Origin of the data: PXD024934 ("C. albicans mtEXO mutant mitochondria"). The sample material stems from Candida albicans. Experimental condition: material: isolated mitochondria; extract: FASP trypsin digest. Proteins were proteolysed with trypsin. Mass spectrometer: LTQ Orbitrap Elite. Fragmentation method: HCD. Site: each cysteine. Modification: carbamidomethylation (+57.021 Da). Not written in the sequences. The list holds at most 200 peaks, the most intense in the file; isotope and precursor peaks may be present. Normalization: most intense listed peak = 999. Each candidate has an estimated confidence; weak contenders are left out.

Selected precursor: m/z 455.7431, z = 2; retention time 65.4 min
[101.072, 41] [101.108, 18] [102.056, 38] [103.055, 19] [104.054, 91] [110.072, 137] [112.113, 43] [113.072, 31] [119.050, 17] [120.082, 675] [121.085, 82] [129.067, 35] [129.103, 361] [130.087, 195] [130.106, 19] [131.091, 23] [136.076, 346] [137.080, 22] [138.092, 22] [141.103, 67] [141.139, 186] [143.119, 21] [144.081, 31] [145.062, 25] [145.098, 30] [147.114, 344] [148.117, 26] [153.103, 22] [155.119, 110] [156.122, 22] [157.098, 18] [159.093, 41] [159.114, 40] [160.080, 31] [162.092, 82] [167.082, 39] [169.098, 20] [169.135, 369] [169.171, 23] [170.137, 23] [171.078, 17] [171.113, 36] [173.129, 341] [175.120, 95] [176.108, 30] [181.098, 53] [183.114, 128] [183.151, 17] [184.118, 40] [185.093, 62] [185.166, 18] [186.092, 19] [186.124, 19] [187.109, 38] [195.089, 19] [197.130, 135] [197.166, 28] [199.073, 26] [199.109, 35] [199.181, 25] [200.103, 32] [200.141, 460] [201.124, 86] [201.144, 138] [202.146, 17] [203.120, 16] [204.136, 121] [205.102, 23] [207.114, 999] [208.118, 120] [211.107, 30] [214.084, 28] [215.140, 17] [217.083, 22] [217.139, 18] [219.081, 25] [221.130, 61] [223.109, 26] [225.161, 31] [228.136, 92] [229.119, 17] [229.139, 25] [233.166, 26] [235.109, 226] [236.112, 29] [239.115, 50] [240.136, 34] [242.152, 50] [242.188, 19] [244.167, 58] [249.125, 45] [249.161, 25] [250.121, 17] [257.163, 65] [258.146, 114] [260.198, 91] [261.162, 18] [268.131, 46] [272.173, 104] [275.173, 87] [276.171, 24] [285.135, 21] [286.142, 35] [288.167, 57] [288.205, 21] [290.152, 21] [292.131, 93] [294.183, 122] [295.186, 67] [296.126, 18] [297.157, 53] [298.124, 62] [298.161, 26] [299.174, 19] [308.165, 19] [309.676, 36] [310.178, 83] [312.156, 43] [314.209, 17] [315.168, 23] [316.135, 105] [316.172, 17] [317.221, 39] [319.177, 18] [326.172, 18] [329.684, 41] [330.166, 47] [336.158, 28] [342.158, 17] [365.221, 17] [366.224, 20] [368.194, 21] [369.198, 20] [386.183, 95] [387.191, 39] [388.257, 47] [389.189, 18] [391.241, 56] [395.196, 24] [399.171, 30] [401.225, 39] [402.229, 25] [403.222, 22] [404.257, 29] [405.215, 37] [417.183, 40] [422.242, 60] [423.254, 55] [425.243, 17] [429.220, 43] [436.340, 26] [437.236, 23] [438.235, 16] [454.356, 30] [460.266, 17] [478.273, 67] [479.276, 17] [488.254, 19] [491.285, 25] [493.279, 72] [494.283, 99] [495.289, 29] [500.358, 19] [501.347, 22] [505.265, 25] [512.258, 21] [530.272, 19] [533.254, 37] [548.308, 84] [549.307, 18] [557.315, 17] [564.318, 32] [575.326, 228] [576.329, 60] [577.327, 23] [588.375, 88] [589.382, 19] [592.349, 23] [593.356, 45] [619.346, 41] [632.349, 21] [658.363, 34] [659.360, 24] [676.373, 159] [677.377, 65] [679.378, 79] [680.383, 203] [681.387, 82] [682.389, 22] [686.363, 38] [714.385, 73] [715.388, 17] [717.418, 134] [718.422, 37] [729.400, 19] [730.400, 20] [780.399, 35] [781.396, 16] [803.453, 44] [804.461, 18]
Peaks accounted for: 147.114 = y1, 260.198 = y2, 391.241 = y3, 478.273 = y4, 575.326 = y5, 288.167 = y5++, 676.373 = y6, 235.109 = b2, 336.158 = b3, 129.103 = y1-H2O, 130.087 = y1-NH3, 242.188 = y2-H2O, 460.266 = y4-H2O, 557.315 = y5-H2O, 658.363 = y6-H2O, 329.684 = y6-H2O++, 403.222 = y7-H2O++, 207.114 = a2, 308.165 = a3, 268.131 = internal TPS-H2O, 286.142 = internal TPS, 298.124 = internal PSM-H2O, 316.135 = internal PSM, 417.183 = internal TPSM, 429.220 = internal PSML, 101.108 = immonium K, 104.054 = immonium M, 120.082 = immonium F, 121.085 = immonium F 13C, 130.106 = y1-H2O 13C, 131.091 = y1-NH3 13C, 148.117 = y1 13C, 208.118 = a2 13C, 236.112 = b2 13C, 479.276 = y4 13C, 576.329 = y5 13C, 577.327 = y5 13C2, 659.360 = y6-H2O 13C, 677.377 = y6 13C
Rank 1: SFTPSMLK
ID confidence: 99%
Not ruled out: nothing close
Monoisotopic mass: 909.4630 Da
Mass error: +9.5 ppm
Explained intensity: 36%
Bond coverage: 6 of 7
Source protein: Mis12p (MIS12, A0A1D8PRL4)
Taxon: Candida albicans
Observed mass: 909.472 Da
Residues the ladder does not order: S1-F2
Further peaks fit a co-eluting peptide: FTHFLTAGSSIGK (3+), giving 204.136 = y2, 249.125 = b2, 317.221 = y3, 386.183 = b3, 491.285 = y5, 533.254 = b4, 548.308 = y6, 619.346 = y7